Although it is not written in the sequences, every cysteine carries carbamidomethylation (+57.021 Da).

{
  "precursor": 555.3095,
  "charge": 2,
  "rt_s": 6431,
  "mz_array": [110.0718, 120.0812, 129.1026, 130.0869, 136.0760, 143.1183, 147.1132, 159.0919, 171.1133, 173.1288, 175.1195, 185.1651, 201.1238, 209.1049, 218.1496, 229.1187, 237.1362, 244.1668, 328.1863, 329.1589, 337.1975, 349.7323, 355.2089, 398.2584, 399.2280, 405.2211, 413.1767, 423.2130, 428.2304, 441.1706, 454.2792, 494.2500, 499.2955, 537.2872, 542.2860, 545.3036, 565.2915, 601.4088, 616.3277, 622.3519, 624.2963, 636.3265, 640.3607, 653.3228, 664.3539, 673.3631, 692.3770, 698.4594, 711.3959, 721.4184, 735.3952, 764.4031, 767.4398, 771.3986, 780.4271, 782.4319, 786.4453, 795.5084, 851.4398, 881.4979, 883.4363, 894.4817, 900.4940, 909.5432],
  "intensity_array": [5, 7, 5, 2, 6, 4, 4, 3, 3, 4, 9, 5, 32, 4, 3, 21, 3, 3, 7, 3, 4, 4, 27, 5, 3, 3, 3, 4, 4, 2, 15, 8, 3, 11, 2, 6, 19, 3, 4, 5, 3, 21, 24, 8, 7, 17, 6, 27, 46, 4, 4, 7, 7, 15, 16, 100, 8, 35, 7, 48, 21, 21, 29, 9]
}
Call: DLVAAWVHAK
Certainty: 0.99
Runners-up: nothing close
Chemical formula: C52H80N14O13
Theoretical neutral mass: 1108.6029 Da
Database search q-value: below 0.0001
Source protein: Acylglycerol lipase, putative (BN1205_106660, B6KR46)
Position in protein: 498-507
Precursor neutral mass: 1108.604 Da
Fragment annotation: imm. H = 110.0718, y1-18 = 129.1026, y1-17 = 130.0869, VA-28 internal = 143.1183, y1 = 147.1132, imm. W = 159.0919, VA internal = 171.1133, a2 = 201.1238, HA internal = 209.1049, y2 = 218.1496, b2 = 229.1187, VH internal = 237.1362, b3 = 328.1863, AAW internal = 329.1589, y3-18 = 337.1975, y3 = 355.2089, b4 = 399.2280, WVH internal = 423.2130, VAAW internal = 428.2304, y4 = 454.2792, AWVH internal = 494.2500, y5 = 640.3607, y6 = 711.3959, y7 = 782.4319, y8 = 881.4979

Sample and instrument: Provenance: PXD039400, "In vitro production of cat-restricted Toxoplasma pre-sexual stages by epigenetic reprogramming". Species in the dataset: Homo sapiens and Toxoplasma gondii RH. The proteins had been digested by trypsin. The instrument was Q Exactive HF.